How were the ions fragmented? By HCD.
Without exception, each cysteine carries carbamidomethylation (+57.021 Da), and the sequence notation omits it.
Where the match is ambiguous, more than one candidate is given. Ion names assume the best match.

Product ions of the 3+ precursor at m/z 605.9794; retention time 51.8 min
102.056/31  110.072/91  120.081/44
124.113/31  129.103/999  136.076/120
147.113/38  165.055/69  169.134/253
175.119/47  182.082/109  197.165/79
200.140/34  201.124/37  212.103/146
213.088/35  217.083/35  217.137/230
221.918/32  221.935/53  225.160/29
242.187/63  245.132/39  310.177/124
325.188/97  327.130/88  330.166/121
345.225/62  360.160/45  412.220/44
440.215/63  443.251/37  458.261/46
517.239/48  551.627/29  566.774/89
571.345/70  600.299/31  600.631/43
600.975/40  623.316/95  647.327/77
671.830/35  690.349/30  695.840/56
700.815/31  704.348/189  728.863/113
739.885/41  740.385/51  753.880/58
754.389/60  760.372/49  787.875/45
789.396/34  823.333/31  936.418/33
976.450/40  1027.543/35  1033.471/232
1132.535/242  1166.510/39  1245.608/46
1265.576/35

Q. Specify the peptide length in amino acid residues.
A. 15 residues in total.

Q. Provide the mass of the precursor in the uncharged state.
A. Neutral mass = 3 × (m/z − 1.00728) = 1814.916 Da.

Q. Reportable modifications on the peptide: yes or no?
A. No.

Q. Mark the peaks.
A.
182.082 y1 +Y
310.177 y2 +K
789.396 y6
787.875 y13^2
242.187 b2 +KL
458.261 b4 +TD
571.345 b5 +I
1027.543 b9
647.327 b11^2 +HE
704.348 b12^2 +N
753.880 b13^2 +V
225.160 b2-NH3
695.840 b12-NH3^2
600.299 precursor-NH3^3
330.166 internal-LTD
443.251 internal-LTDI
102.056 immonium E
110.072 immonium H
136.076 immonium Y
600.631 precursor-NH3^3 13C
754.389 b13^2 13C

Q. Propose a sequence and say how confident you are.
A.
* KLTDIINNDHENVKY [99%]

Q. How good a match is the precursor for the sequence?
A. Calculated m/z: 605.9794; error: +0.1 ppm.

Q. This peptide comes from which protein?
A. Glycerol-3-phosphate dehydrogenase 1-like protein (GPD1L, Q8N335), residues 51 to 65.

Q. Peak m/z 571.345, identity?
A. m/z 571.345 is assigned as b5, that is, the first 5 residues (KLTDI), charge 1+.

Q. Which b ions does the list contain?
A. b2, b4, b5, b9, b11, b12 and b13.